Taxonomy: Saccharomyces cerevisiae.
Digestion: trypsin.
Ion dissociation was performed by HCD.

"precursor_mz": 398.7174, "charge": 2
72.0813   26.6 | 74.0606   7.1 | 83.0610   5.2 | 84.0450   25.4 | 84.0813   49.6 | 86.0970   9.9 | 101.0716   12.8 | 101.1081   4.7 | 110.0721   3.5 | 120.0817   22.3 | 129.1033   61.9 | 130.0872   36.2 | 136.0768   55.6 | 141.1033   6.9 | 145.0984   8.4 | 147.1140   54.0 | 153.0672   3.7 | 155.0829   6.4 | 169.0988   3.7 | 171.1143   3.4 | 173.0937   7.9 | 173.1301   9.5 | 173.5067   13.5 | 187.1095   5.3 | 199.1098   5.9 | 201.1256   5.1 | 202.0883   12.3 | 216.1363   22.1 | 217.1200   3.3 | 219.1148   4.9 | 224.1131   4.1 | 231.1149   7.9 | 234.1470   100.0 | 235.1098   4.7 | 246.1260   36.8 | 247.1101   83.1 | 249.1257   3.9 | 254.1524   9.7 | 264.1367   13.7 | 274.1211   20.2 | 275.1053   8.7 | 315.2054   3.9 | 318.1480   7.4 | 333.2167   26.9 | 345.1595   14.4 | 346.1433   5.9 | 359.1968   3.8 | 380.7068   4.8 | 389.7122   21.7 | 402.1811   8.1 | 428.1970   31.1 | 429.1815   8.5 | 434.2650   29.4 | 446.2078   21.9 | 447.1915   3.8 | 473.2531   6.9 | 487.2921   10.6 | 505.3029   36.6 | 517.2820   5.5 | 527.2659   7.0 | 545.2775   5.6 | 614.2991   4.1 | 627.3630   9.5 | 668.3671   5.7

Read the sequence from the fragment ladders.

Neutral precursor mass: 795.420 Da, from m/z 398.7174 at charge 2+.

In the y series, reading runs from the C-terminus and begins at water plus a proton (19.018):
y1 147.1140: +128.0962 = K
y2 234.1470: +87.0330 = S
y3 333.2167: +99.0697 = V
y4 434.2650: +101.0483 = T
y5 505.3029: +71.0379 = A
y6 668.3671: +163.0642 = Y
The last y ion falls 128.06 short of MH+, which corresponds to Q

The spectrum matches QYATVSK, whose calculated mass is 795.413 Da.

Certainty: 0.99
Fragment assignments: y2 234.1470, y1-H2O 129.1033, immonium Y 136.0768, y1 147.1140, immonium K-NH3 84.0813, y5 505.3029, y1-NH3 130.0872, y4 434.2650, y3 333.2167, immonium V 72.0813, immonium Q-NH3 84.0450, y2-H2O 216.1363, b4-H2O 446.2078, precursor-H2O++ 389.7122, b2-H2O 274.1211, b3-H2O 345.1595, a2 264.1367, a1 101.0716, y5-H2O 487.2921, internal TV-CO 173.1301, b2-NH3 275.1053, internal AT-CO 145.0984, internal AT 173.0937, immonium T 74.0606, internal AT-H2O 155.0829, b3-NH3 346.1433, y6 668.3671, b5-H2O 545.2775, internal VS 187.1095, internal TV 201.1256, internal YA 235.1098, immonium K 101.1081, y3-H2O 315.2054, b4-NH3 447.1915, internal ATVS 359.1968, internal VS-H2O 169.0988, y2-NH3 217.1200